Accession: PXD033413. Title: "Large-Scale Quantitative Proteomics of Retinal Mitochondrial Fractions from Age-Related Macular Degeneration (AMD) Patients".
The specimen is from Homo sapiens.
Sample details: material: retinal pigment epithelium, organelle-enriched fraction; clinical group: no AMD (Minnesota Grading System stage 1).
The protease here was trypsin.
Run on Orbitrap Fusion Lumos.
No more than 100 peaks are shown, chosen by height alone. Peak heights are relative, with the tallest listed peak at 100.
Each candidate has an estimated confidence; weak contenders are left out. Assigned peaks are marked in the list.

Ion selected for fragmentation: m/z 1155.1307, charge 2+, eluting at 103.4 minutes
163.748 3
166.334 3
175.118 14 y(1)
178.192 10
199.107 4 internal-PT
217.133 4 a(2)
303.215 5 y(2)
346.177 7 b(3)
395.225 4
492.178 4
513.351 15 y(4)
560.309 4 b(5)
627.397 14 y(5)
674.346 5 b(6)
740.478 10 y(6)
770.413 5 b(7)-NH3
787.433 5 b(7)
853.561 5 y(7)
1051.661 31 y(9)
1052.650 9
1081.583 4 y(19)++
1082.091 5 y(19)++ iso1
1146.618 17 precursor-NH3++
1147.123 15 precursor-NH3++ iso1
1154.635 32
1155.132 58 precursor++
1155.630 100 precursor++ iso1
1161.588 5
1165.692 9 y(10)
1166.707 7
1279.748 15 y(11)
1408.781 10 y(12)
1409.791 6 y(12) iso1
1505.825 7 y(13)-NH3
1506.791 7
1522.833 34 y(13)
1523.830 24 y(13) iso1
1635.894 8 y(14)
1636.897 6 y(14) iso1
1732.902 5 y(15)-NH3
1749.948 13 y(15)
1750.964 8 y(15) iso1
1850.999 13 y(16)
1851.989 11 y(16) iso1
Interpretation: FPTLTNINENNPTLLNPIKR (confidence 0.99)
PTMs: none
Formula: C103H169N29O31
Precursor error: -3.1 ppm
Intensity explained: 86%
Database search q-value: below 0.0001
Organism: Homo sapiens